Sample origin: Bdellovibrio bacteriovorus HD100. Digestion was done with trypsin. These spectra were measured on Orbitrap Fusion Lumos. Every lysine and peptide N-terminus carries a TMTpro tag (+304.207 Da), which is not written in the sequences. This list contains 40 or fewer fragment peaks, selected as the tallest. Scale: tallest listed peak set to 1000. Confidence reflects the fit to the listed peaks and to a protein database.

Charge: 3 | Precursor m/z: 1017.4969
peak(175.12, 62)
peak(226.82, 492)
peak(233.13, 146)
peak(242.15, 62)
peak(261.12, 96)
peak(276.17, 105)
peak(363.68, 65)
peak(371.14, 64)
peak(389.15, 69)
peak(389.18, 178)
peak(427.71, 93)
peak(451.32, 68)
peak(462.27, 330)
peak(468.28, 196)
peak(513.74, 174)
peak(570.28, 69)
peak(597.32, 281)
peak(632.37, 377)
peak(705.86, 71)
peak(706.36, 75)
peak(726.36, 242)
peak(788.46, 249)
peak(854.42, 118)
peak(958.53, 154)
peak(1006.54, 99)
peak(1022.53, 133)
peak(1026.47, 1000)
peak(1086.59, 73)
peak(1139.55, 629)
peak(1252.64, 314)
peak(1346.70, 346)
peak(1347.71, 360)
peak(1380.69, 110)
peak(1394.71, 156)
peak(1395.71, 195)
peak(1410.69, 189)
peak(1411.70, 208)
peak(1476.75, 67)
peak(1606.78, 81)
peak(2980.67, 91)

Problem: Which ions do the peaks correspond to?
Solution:
ion	m/z
y1+	175.12
y2+	276.17
y4+	462.27
y6+	632.37
y8+	788.46
y10+	1022.53
y13+	1410.69
y13++	705.86
b1+	468.28
b2+	597.32
b3+	726.36
b4+	854.42
b6+	1026.47
b7+	1139.55
b8+	1252.64
b9+	1380.69
y10-CH4SO+	958.53
y11-CH4SO+	1086.59
y13-CH4SO+	1346.70
y15-CH4SO+	1606.78
int(PY-CO)	233.13
int(IQ)	242.15
int(PY)	261.12
int(QME-H2O)	371.14
int(QME)	389.15
int(PYQ)	389.18
y13++ M+1	706.36
y13-CH4SO+ M+1	1347.71
y13+ M+1	1411.70

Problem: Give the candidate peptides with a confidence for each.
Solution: YEEQGDLIQMEPYQSM(+15.99)GVGISVTR - 95%

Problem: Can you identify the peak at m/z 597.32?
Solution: Peak at m/z 597.32, assigned b2+: the first 2 residues (YE), charge 1+.